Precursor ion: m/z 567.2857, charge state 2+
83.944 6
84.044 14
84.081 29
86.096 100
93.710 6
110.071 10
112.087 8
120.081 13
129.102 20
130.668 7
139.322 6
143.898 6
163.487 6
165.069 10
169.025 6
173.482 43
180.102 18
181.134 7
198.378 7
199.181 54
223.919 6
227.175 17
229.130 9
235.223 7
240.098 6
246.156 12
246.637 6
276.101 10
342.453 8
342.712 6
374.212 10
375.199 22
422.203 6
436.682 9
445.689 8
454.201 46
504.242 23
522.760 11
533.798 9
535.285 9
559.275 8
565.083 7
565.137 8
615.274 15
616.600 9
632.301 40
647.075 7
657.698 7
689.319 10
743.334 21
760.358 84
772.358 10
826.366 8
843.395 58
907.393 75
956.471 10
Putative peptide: LLM[+15.9949]QQEERA (prob. 99%)
Modifications: oxidation on M3 | Molecular formula: C46H80N14O17S | Calculated monoisotopic mass: 1132.5547 Da | Mass error: +1.9 ppm | Intensity explained: 66% | Backbone bonds with an ion: 7 of 8 | Source protein: Splicing factor 3B subunit 2 (SF3B2, Q13435) | Protein positions: 156-164 | Order taken from the database: none
Ion assignments: E-H2O immonium (84.044) | L/I immonium (86.096) | R-NH3 immonium (112.087) | a2 (199.181) | b2 (227.175) | y2-NH3 (229.130) | y2 (246.156) | internal-M[+15.9949]Q (276.101) | b3 (374.212) | y3 (375.199) | y7-CH4SO 2+ (422.203) | y7-NH3 2+ (445.689) | y7 2+ (454.201) | y4 (504.242) | b8 2+ (522.760) | prec-CH4SO 2+ (535.285) | y5-NH3 (615.274) | y5 (632.301) | y6-NH3 (743.334) | y6 (760.358) | y7-CH4SO (843.395) | y7 (907.393)

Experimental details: The material is from Homo sapiens. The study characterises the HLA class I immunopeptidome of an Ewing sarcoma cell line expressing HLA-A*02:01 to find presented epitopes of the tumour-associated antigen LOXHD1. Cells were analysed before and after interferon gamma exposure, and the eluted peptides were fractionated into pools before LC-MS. Recorded for this sample: run type: fraction series; strain: SK-N-MC expressing HLA-A*02:01; material: cells; health: Ewing sarcoma; treatment: interferon gamma; dose: 100 IU/mL; time: 24 h; extract: HLA class I peptides (bb7.2 immunoprecipitation); fraction: 3. The analysis was done without digesting the sample with a protease. Mass spectrometer Orbitrap Fusion, fragmentation HCD.